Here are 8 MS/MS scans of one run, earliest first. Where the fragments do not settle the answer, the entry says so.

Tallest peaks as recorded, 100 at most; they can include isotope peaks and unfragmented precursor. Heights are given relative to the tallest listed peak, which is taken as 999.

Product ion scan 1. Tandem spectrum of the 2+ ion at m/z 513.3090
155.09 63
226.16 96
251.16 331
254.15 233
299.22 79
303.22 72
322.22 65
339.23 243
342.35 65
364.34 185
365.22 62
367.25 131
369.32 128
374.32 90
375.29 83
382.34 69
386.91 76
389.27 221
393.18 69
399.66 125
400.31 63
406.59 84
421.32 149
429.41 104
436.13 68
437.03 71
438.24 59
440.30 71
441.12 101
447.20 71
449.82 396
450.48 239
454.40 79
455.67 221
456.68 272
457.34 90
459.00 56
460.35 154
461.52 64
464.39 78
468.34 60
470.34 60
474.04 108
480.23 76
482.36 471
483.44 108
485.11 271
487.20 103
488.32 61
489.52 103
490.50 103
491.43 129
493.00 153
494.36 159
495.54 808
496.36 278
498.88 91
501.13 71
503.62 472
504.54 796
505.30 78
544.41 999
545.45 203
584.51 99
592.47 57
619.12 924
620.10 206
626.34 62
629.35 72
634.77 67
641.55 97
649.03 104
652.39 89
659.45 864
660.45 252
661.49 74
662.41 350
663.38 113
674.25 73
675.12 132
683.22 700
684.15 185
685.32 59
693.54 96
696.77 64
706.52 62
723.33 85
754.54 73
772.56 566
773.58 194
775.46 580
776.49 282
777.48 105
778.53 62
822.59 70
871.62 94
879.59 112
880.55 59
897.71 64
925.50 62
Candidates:
#1 GPVIN(+0.98)GLARK: almost certain
Cleavages seen: 7 of 9
Measured neutral mass: 1024.603 Da
Matched peaks: y5 (544.41), y6 (659.45), precursor-H2O(2+) (504.54), y7 (772.56), b5 (482.36), y6 13C (660.45), a4 (339.23), b3 (254.15), y5 13C (545.45), y7 13C (773.58), b4 (367.25), b9 (879.59), b5 13C (483.44), a3 (226.16), y8 (871.62), y3 (374.32), b7 (652.39), b5-H2O (464.39), y7(2+) (386.91), y7-H2O (754.54), y2 (303.22), b2 (155.09), b8-NH3 (706.52), y4-NH3 (470.34), b9 13C (880.55)

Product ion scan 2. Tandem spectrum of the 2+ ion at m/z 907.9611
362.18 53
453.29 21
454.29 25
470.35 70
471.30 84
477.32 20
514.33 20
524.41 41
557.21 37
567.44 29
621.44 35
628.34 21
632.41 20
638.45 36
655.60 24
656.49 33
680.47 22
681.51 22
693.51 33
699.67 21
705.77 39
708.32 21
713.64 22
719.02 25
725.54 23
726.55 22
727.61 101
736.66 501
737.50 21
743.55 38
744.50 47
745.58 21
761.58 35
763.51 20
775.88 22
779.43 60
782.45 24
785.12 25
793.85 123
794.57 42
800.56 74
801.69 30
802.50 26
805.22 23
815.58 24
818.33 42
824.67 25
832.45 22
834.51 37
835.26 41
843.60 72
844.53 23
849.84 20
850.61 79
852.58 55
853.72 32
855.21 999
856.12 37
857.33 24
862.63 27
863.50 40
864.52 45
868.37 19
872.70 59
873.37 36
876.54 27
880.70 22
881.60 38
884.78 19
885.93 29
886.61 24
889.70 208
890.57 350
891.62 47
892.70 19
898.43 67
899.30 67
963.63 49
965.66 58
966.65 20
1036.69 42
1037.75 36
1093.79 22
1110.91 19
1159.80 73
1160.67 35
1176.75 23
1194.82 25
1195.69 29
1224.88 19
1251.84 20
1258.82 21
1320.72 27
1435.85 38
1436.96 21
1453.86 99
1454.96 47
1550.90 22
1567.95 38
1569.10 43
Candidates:
#1 EVN(+0.98)GRVPVIAGTGSN(+0.98)NTK: highly likely
Cleavages seen: 13 of 17
Measured neutral mass: 1813.908 Da
Matched peaks: y15(2+) (736.66), y16(2+) (793.85), b15(2+) or y15-H2O(2+) (727.61), b15 (1453.86), y12 (1159.80), y8 (779.43), b9 (965.66), b8 (852.58), y10 (963.63), b10 (1036.69), b16 (1567.95), b15-H2O (1435.85), b8-H2O (834.51), b6-H2O (638.45), y12 13C (1160.67), y6 (621.44), b6 (656.49), b8 13C (853.72), b14-H2O (1320.72), a8 (824.67), b12 (1194.82), a7 (725.54), b12-H2O (1176.75), b16-NH3 (1550.90), b11 (1093.79), y9-H2O (832.45), b15-H2O 13C (1436.96), y13 (1258.82), b9 13C (966.65), y4 (477.32), b13 (1251.84)

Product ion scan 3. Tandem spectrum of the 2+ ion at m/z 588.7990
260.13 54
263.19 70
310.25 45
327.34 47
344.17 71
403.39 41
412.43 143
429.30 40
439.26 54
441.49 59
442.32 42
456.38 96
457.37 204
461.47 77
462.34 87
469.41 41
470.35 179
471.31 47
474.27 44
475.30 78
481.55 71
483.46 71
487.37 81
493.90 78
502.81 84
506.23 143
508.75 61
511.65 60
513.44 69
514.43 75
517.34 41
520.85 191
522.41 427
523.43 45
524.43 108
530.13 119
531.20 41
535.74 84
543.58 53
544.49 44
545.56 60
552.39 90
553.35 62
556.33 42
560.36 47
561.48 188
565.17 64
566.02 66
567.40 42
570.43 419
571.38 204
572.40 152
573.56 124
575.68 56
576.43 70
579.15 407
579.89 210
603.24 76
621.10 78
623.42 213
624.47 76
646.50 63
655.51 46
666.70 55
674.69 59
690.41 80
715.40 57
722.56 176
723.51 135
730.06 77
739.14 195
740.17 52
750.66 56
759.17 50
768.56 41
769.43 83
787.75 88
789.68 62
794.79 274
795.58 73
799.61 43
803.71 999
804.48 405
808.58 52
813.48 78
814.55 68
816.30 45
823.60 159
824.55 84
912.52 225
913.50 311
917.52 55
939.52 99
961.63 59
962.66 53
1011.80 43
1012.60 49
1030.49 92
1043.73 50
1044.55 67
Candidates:
#1 GDSLNDIAMIK: highly likely
Cleavages seen: 4 of 10
Measured neutral mass: 1175.583 Da
Peptide ends: one end was not made by the enzyme
Matched peaks: precursor-H2O(2+) (579.89), b10 (1030.49), y4 (462.34), y9(2+) (502.81), b8-NH3 (769.43), b5 (487.37), y6 (690.41), b7 (715.40)

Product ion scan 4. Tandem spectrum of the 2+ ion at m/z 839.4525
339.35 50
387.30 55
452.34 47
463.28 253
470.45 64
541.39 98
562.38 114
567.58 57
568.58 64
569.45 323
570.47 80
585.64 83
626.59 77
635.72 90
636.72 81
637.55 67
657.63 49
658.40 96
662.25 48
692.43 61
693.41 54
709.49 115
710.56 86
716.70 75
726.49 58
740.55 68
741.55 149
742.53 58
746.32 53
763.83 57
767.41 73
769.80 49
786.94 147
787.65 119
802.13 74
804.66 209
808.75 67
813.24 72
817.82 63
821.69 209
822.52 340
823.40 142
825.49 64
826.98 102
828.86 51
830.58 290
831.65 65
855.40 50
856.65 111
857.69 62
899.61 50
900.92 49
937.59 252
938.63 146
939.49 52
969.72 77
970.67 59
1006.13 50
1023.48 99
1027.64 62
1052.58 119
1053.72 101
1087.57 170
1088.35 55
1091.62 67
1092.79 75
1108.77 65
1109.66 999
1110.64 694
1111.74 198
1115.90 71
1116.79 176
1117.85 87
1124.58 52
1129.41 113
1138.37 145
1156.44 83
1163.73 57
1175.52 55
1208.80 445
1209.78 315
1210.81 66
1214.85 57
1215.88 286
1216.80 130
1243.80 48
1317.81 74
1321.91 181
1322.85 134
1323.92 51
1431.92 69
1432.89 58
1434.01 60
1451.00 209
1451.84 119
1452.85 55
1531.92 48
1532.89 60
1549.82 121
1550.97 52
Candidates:
#1 KVQ(+0.98)LVGDDLFVTNTK: highly likely
Cleavages seen: 11 of 14
Measured neutral mass: 1676.890 Da
Matched peaks: y10 (1109.66), y10 13C (1110.64), y11 (1208.80), y7 (822.52), b5 (569.45), y11 13C (1209.78), precursor-H2O(2+) (830.58), b11 (1215.88), y4 (463.28), y8 (937.59), y7-H2O (804.66), y13 (1451.00), y12 (1321.91), b10 (1116.79), b7 (741.55), y8 13C (938.63), y7 13C (823.40), y12 13C (1322.85), b11 13C (1216.80), y14 (1549.82), y9 (1052.58), y13 13C (1451.84), y6 (709.49), y5 (562.38), b8 (856.65), y9 13C (1053.72), a5 (541.39), b10 13C (1117.85), b5 13C (570.47), b6 (626.59), b9 (969.72), y10-H2O (1091.62), b4 (470.45), b8 13C (857.69), y6-NH3 (692.43), y14-NH3 (1532.89), b9 13C (970.67), b7 13C (742.53), y14 13C (1550.97), b3-H2O (339.35), b4-H2O (452.34)

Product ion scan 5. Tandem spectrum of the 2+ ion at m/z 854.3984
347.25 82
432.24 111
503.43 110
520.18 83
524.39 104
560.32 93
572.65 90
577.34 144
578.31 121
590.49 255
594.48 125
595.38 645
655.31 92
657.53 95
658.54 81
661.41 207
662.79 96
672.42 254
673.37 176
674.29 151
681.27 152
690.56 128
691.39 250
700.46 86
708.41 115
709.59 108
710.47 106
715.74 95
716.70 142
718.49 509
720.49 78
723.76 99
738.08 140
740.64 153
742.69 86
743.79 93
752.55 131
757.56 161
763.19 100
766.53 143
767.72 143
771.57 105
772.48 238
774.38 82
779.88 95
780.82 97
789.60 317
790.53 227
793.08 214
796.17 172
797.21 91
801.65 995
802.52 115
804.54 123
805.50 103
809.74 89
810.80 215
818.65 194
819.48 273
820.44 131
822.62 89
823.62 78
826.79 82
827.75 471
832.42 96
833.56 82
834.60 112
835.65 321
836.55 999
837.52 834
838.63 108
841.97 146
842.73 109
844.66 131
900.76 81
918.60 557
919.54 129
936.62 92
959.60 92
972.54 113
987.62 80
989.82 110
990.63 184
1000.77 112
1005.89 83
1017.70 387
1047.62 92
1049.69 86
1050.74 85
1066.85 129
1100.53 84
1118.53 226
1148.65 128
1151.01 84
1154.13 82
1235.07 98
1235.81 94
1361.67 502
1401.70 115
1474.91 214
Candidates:
#1 EDVDTMVEAGASRIGAS: almost certain
Cleavages seen: 10 of 16
Measured neutral mass: 1706.782 Da
Peptide ends: one end was not made by the enzyme
Matched peaks: y10 (918.60), y8 (718.49), b13 (1361.67), y11 (1017.70), y9 (789.60), y6 (590.49), b6 (691.39), b7-H2O (772.48), b11 (1118.53), b14 (1474.91), y7 (661.41), b9 (990.63), y12 (1148.65), b9-H2O (972.54), y5 (503.43), b5 (560.32), b10 (1047.62), b11-H2O (1100.53), y4 (347.25)

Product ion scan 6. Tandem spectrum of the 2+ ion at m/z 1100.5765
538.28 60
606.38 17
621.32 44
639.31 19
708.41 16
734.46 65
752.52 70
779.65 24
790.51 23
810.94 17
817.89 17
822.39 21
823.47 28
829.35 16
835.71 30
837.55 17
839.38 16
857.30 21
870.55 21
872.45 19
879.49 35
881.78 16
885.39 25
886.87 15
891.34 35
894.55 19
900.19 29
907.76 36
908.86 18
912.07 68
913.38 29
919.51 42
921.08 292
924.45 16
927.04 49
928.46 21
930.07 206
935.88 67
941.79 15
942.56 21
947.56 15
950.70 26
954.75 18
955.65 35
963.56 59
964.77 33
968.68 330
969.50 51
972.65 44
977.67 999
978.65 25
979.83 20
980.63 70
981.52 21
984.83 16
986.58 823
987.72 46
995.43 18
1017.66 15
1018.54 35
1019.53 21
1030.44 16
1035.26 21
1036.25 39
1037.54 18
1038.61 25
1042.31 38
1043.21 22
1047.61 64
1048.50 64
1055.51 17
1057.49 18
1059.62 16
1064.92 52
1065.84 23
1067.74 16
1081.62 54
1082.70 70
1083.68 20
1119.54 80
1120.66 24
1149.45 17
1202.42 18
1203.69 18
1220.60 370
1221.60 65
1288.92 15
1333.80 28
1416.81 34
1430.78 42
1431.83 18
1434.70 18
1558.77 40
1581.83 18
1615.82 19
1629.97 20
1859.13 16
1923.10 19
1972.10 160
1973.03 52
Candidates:
#1 AINRMGFEEATPIQAQTIPL: almost certain
Cleavages seen: 9 of 19
Measured neutral mass: 2199.138 Da
Peptide ends: one end was not made by the enzyme
Matched peaks: b18-H2O(2+) (977.67), b18(2+) (986.58), b11 (1220.60), b17-H2O(2+) (921.08), b17(2+) (930.07), b18 (1972.10), b10 (1119.54), y9 (980.63), y7-H2O (752.52), b11 13C (1221.60), b9 (1048.50), y9-NH3 (963.56), y10 (1081.62), b18 13C (1973.03), b8 (919.51), b13 (1430.78), b14 (1558.77), b10 13C (1120.66), b7 (790.51), y9 13C (981.52), b13 13C (1431.83)

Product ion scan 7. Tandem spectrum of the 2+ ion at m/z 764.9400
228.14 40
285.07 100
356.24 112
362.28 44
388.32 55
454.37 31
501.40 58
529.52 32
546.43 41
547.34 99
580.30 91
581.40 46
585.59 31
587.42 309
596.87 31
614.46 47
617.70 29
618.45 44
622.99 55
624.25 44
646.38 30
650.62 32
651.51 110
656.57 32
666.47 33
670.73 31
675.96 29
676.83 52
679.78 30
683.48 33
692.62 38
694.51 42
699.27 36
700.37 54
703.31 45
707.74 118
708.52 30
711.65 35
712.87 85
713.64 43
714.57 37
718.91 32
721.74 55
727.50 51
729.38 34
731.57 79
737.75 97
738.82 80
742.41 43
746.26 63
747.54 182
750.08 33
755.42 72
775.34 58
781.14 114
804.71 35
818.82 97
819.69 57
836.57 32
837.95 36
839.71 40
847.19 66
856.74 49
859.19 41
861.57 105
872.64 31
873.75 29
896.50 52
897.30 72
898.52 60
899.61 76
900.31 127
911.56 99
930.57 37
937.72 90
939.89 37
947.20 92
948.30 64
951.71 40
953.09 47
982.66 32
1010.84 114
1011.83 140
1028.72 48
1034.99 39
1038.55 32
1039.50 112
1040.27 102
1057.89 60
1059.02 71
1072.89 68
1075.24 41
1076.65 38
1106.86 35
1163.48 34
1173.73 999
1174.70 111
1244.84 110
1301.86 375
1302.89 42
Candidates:
#1 NLGAPYE(+57.02)LLLQIK: about even
Measured neutral mass: 1527.865 Da
Matched peaks: y9 (1173.73), y11 (1301.86), y9(2+) (587.42), b4 (356.24), y9 13C (1174.70), y10 (1244.84), y11(2+) (651.51), b3 (285.07), y4 (501.40), y3 (388.32), y6 (727.50), b9 (1028.72), y5 (614.46), y11 13C (1302.89), b2 (228.14), y8 (1076.65)

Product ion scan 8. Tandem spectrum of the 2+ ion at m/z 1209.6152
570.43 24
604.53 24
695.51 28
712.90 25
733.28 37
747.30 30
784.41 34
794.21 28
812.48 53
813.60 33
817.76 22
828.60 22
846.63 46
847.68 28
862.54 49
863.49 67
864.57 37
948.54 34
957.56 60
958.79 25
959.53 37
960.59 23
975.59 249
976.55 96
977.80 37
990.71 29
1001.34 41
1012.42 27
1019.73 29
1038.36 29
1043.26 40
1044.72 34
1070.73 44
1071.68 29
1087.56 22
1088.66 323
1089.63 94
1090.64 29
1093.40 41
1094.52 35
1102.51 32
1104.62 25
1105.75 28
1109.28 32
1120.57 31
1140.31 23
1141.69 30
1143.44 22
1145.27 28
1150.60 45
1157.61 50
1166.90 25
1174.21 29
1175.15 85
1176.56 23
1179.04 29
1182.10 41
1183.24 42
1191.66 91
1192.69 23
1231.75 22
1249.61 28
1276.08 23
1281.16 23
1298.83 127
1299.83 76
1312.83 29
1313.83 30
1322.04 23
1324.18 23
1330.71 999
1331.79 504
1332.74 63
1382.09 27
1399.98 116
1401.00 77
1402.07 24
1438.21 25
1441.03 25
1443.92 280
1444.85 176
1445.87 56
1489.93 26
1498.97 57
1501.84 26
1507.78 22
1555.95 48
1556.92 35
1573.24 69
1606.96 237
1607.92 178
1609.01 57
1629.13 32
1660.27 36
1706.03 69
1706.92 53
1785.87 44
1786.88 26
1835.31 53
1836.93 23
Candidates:
#1 ELDILEVYLPEQLSEEELRT: highly likely
Cleavages seen: 7 of 19
Measured neutral mass: 2417.216 Da
Peptide ends: one end was not made by the enzyme
Matched peaks: y11 (1330.71), y11 13C (1331.79), b9 (1088.66), y12 (1443.92), b8 (975.59), y13 (1606.96), y13 13C (1607.92), y12 13C (1444.85), y8 (976.55), b9 13C (1089.63), y14 (1706.03), y7 (863.49), b8-H2O (957.56), b7 (812.48), y14 13C (1706.92), b13 (1555.95), b9-H2O (1070.73), y8-NH3 (959.53), y7 13C (864.57), b13 13C (1556.92), b7 13C (813.60), b6-H2O (695.51), y9 (1104.62), y8-NH3 13C (960.59), y9-NH3 (1087.56)

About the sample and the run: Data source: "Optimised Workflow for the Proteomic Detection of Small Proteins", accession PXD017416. The sample originates from Bacillus subtilis subsp. subtilis str. 168. The sample: strain: 168 trp+; material: cells (intracellular proteins); extract: Lys-C digest; method: LTQ Orbitrap Elite, CID. Fragmentation: CID. MS2 resolution: low (0.5 m/z tolerance).